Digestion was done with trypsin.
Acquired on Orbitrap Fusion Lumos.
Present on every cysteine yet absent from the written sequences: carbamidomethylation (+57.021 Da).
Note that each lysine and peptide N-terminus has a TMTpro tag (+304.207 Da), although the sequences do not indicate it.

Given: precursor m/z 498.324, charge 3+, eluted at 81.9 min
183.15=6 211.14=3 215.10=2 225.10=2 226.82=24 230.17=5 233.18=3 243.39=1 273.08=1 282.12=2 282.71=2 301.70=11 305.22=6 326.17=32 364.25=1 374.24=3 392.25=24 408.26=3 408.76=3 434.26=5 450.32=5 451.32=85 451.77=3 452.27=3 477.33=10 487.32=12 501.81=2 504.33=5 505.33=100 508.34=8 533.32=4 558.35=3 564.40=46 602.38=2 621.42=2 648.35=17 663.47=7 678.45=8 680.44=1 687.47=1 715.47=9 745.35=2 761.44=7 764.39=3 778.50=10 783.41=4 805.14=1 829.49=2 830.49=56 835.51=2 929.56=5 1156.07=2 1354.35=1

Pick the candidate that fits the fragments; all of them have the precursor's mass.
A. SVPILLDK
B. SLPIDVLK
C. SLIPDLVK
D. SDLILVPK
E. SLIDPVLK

Choice B, SLPIDVLK.

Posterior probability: 99%
Marked peaks:
y1	451.32
y2	564.40
y2²⁺	282.71
y3	663.47
y4	778.50
b1	392.25
b2	505.33
b3	602.38
b4	715.47
b5	830.49
b6	929.56
b2-H2O	487.32
a1	364.25
a2	477.33
a4	687.47
internal LP-CO	183.15
internal LP	211.14
internal DV	215.10
internal PID	326.17
whole tag	305.22
Probably mixed in: EVDLLLVSHGLGK [z=4] - y2 508.34, b2 533.32, y3 621.42, b3 648.35, y4 678.45, b4 761.44